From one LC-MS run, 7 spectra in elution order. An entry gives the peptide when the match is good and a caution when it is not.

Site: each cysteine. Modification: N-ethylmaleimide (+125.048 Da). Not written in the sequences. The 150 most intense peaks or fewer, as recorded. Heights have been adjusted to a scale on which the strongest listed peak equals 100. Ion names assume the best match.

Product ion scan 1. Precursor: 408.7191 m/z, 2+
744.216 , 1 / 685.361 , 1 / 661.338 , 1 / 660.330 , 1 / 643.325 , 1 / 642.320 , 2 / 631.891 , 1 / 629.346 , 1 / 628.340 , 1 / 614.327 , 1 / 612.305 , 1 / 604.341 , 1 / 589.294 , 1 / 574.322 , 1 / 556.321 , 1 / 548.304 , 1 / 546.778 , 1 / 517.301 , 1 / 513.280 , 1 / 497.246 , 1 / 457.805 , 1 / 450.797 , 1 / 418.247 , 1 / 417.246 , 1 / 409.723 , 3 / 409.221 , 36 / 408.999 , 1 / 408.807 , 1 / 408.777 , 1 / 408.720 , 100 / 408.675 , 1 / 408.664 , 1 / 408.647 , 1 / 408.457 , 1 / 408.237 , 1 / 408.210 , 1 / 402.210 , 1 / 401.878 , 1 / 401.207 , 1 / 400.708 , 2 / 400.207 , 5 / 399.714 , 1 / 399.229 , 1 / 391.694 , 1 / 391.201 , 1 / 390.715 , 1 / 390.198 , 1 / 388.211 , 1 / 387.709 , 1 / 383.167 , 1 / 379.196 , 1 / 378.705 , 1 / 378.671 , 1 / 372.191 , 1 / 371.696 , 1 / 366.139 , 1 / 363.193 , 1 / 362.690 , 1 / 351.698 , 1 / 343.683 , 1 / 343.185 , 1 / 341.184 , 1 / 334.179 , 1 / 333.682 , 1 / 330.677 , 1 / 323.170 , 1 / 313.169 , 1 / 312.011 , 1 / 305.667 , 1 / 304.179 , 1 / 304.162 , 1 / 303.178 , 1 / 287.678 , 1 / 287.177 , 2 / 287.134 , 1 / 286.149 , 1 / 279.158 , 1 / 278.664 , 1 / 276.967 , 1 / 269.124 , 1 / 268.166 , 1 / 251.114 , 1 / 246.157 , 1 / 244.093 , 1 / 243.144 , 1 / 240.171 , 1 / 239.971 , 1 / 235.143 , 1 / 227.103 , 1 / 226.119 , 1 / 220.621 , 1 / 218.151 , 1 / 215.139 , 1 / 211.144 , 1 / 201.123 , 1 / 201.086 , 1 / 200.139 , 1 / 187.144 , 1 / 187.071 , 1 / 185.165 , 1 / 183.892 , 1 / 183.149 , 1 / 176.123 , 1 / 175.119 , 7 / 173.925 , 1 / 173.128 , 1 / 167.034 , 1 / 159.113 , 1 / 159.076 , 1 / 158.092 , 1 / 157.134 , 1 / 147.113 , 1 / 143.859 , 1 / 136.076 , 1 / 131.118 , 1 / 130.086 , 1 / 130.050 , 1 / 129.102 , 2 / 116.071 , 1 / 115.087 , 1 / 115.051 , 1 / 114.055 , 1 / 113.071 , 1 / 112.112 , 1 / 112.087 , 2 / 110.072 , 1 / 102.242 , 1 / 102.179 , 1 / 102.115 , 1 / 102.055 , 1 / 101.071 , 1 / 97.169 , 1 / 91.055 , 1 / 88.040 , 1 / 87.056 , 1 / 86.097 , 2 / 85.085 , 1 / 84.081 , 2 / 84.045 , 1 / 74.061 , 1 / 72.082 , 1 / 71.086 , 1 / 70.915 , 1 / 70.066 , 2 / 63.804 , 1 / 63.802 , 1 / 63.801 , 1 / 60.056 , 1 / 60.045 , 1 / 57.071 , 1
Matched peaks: 84.045 is immonium E-H2O, 86.097 is immonium L/I, 87.056 is a2+, 102.055 is immonium E, 112.087 is immonium R-NH3, 115.051 is b2+, 158.092 is y1-NH3+, 159.076 is int. GE-CO, 175.119 is y1+, 176.123 is y1+ iso1, 187.071 is int. GE, 244.093 is b3+, 278.664 is y4-NH3++, 286.149 is y2-H2O+, 287.134 is y2-NH3+, 287.177 is y4++, 287.678 is y4++ iso1, 304.162 is y2+, 343.185 is y5-NH3++, 343.683 is y5-NH3++ iso1, 351.698 is y5++, 371.696 is y6-NH3++, 383.167 is b4-NH3+, 399.714 is precursor-H2O++, 400.207 is precursor-NH3++, 400.708 is precursor-NH3++ iso1, 401.207 is precursor-NH3++ iso2, 408.720 is precursor++, 417.246 is y3+, 418.247 is y3+ iso1, 513.280 is b5+, 556.321 is y4-NH3+, 614.327 is a6+, 642.320 is b6+, 643.325 is b6+ iso1, 685.361 is y5-NH3+
Proposed sequence: GGERIER (prob. 0.35); else GGERLER (prob. 0.35)
Mass alone cannot separate the I and L versions.

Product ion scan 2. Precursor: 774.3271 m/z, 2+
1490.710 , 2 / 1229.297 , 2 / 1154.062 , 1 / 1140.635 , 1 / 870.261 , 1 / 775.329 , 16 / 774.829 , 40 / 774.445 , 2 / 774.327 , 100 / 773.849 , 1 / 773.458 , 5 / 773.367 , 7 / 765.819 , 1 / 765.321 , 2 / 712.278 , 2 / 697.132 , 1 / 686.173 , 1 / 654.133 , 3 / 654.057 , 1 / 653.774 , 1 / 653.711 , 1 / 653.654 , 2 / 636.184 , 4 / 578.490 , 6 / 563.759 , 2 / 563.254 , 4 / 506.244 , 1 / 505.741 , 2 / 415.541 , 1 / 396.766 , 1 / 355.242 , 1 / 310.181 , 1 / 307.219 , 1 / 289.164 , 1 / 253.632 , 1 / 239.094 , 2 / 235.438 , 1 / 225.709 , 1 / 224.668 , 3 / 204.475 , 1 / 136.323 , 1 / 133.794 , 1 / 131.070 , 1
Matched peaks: -
Proposed sequence: unidentified

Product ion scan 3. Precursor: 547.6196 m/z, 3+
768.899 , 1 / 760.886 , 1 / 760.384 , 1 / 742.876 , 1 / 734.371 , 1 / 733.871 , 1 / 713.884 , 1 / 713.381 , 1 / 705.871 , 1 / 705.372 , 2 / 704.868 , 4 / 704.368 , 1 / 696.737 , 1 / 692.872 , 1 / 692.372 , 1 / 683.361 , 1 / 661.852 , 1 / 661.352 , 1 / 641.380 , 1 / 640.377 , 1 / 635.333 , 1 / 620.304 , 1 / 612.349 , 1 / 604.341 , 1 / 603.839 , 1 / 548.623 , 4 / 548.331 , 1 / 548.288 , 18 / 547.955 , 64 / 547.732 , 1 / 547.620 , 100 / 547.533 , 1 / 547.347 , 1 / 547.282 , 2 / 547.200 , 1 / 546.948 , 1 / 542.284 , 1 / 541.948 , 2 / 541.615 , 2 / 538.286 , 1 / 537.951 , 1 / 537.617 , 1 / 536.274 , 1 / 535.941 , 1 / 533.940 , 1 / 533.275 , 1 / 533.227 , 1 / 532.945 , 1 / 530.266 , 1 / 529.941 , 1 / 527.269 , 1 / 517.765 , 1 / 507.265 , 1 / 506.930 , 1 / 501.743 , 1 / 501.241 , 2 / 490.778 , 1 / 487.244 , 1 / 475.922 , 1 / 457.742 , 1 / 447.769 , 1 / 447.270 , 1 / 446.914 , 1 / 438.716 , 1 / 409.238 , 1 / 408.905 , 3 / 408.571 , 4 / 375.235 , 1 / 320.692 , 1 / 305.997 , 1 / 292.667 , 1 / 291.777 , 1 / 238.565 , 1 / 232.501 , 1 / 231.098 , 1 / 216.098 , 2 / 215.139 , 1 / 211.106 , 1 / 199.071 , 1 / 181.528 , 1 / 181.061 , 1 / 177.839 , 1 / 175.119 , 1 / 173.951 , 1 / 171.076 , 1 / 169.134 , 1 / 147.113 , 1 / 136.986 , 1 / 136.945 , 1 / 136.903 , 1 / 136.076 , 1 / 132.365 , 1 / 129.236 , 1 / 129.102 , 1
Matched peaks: 175.119 is y1+, 199.071 is b2-NH3+, 215.139 is int. LT, 216.098 is b2+, 320.692 is y6++, 446.914 is y12+++, 447.270 is y8++, 447.769 is y8++ iso1, 475.922 is y13+++, 501.241 is b9++, 501.743 is b9++ iso1, 541.615 is precursor-H2O+++, 541.948 is precursor-H2O+++ iso1, 542.284 is precursor-H2O+++ iso2, 547.620 is precursor+++, 547.955 is precursor+++ iso1, 548.288 is precursor+++ iso2, 548.623 is precursor+++ iso3, 603.839 is y11-NH3++, 604.341 is y11-NH3++ iso1, 612.349 is y11++, 640.377 is y6+, 641.380 is y6+ iso1, 661.352 is y12-NH3++, 661.852 is y12-NH3++ iso1, 704.868 is y13-NH3++, 705.372 is y13-NH3++ iso1, 705.871 is y13-NH3++ iso2, 713.381 is y13++, 713.884 is y13++ iso1, 733.871 is b14++, 734.371 is b14++ iso1, 768.899 is y14-NH3++
Proposed sequence: SQSDSSRPRPPLTGR (prob. 0.70)

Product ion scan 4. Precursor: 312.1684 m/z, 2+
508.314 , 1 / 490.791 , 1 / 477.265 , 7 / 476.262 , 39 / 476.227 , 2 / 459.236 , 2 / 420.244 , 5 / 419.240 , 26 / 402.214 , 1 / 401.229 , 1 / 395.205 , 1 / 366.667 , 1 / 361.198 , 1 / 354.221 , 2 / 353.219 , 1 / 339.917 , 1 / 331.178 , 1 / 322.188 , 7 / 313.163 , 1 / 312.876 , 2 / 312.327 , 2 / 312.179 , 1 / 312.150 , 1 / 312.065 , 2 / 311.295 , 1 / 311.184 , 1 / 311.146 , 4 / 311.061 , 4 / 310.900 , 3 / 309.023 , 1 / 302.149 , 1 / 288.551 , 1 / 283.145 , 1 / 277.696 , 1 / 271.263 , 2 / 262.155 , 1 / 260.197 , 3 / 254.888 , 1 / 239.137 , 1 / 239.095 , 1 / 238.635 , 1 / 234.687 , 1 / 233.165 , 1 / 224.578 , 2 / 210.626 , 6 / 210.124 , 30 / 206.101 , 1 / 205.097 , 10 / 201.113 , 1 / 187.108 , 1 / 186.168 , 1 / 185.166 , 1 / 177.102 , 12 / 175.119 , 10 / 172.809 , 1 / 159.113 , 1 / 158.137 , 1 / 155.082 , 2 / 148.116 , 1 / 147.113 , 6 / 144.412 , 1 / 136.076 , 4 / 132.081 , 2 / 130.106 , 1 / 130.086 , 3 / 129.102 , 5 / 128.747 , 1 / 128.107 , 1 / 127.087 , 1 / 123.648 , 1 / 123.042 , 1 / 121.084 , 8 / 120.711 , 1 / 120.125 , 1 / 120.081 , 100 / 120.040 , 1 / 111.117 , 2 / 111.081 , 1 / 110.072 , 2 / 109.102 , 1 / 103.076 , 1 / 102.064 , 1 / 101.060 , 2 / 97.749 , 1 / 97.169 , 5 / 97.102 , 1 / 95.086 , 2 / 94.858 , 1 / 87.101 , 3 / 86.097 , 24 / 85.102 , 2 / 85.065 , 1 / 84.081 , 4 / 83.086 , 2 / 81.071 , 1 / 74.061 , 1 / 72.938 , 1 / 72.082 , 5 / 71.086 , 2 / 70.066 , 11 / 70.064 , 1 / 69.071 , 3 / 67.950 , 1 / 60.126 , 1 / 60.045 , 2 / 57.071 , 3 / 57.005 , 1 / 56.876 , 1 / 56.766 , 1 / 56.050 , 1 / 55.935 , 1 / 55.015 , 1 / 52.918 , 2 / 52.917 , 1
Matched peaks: -
Proposed sequence: unassigned

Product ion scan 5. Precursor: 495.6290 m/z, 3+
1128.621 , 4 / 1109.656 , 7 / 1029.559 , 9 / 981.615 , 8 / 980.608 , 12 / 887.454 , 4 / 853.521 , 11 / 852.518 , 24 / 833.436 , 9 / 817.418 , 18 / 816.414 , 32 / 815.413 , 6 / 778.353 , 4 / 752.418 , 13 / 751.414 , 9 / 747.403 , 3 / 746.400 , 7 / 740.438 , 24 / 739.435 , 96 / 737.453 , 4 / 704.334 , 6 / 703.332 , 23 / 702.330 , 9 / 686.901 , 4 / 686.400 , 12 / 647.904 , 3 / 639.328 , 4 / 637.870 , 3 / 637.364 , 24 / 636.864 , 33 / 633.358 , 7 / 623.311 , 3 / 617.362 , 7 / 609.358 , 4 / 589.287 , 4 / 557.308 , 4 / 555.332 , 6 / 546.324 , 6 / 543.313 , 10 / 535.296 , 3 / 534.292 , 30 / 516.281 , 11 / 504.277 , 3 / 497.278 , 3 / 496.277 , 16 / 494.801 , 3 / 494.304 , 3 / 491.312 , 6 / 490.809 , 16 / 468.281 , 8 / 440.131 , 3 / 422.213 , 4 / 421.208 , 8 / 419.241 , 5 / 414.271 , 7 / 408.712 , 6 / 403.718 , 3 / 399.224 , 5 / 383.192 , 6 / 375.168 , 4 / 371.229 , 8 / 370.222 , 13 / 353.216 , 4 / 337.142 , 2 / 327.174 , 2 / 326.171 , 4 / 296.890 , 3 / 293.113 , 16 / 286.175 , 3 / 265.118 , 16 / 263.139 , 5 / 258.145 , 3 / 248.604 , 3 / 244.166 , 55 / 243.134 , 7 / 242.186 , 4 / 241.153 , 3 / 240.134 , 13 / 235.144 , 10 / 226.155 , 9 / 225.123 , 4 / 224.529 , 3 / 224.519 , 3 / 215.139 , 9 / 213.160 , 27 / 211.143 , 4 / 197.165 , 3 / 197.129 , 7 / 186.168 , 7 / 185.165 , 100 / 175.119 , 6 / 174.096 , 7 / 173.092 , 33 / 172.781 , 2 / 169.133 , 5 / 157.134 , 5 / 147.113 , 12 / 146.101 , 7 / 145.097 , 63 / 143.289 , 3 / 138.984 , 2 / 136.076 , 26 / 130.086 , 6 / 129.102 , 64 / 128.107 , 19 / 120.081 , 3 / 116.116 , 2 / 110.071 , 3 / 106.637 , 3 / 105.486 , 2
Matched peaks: -
Proposed sequence: no peptide assigned

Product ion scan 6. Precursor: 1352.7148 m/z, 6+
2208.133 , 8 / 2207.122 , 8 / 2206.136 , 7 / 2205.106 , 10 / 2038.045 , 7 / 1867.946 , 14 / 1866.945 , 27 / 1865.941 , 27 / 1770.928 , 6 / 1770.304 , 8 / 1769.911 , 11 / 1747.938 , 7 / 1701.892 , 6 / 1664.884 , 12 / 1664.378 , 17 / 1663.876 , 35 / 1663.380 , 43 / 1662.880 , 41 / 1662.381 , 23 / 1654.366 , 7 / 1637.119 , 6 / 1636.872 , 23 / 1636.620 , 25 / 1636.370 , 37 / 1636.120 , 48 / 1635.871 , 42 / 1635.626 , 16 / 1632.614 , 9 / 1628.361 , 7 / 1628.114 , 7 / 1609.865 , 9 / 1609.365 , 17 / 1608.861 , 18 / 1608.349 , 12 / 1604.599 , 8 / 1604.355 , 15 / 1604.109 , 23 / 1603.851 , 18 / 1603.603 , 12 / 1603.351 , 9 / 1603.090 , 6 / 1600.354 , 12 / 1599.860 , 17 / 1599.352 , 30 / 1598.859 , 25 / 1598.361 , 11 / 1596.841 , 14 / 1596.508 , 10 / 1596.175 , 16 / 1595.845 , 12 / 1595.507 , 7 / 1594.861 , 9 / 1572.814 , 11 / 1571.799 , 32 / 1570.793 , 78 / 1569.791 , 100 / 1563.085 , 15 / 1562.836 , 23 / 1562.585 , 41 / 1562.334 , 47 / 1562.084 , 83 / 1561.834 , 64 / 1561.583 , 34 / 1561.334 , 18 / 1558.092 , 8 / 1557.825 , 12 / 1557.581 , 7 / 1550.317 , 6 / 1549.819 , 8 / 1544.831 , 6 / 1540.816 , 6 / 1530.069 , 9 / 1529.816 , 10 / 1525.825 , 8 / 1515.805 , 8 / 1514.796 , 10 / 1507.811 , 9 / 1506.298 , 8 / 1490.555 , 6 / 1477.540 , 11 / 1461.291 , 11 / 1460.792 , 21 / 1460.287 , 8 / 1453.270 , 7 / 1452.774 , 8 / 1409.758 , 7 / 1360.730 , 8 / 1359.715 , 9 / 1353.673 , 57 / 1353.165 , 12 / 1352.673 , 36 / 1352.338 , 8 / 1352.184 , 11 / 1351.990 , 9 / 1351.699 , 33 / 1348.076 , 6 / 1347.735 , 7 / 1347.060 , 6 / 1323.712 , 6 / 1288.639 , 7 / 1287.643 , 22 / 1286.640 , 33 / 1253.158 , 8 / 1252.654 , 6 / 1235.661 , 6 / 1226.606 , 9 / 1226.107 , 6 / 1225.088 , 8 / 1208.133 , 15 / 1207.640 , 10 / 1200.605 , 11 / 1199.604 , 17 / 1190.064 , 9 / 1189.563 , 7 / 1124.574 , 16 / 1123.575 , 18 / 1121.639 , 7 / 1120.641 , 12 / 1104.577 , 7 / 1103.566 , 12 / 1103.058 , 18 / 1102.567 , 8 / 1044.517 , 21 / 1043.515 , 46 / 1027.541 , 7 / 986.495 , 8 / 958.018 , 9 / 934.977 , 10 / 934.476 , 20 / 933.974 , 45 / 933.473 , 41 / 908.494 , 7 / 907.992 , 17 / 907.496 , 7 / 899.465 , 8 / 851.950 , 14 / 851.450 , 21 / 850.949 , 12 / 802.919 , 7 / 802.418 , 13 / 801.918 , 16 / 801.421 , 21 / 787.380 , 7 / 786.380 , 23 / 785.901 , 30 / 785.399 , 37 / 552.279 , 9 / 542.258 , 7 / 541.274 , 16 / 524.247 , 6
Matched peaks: -
Proposed sequence: not identified

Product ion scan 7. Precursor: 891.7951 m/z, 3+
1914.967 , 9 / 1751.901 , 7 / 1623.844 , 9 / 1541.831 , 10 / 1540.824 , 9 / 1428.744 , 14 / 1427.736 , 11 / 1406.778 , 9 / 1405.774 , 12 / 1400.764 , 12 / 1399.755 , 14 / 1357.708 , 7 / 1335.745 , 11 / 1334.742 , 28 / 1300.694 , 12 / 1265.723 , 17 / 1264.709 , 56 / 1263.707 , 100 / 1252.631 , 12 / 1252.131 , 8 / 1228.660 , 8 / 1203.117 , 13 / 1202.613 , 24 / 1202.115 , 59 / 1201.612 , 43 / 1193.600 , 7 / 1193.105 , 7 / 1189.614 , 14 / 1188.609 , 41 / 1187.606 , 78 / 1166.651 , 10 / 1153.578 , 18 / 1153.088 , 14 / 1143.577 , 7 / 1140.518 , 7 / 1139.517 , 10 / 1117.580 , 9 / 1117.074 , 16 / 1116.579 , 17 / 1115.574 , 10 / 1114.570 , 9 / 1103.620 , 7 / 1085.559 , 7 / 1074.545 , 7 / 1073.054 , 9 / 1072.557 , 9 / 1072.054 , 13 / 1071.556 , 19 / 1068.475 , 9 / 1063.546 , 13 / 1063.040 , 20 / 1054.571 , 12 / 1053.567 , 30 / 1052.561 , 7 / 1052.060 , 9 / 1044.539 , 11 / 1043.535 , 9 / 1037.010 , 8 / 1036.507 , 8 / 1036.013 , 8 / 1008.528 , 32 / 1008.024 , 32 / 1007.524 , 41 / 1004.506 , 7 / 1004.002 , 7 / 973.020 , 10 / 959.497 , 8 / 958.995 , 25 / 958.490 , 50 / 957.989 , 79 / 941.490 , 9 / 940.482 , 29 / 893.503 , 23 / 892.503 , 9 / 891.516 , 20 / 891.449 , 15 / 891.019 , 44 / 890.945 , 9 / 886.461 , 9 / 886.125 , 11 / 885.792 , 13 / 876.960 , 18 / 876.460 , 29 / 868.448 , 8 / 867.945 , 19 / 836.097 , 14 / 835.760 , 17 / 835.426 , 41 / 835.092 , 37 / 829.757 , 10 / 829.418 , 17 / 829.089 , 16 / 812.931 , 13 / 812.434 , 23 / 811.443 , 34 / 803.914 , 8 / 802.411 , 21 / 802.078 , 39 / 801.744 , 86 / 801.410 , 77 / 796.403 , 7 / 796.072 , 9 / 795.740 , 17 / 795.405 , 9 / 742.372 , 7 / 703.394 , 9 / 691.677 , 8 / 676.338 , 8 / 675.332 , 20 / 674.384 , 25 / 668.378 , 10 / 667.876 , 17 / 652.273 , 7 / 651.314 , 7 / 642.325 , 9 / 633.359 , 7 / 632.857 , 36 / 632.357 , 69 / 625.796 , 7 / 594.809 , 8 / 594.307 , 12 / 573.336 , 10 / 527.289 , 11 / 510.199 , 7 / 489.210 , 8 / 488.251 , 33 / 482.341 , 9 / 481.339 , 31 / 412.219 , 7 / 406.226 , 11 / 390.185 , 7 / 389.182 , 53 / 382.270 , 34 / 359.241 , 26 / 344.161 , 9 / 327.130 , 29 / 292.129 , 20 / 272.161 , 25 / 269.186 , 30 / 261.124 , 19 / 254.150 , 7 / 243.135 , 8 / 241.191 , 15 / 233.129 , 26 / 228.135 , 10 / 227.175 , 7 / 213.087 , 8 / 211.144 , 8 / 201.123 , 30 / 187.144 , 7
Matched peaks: -
Proposed sequence: unidentified

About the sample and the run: Species: Drosophila melanogaster. Sample details: strain: S2R+; material: cells; genotype: control knockdown (lacZ dsRNA). Enzyme: trypsin. Precursors were fragmented using HCD; instrument: Q Exactive Plus.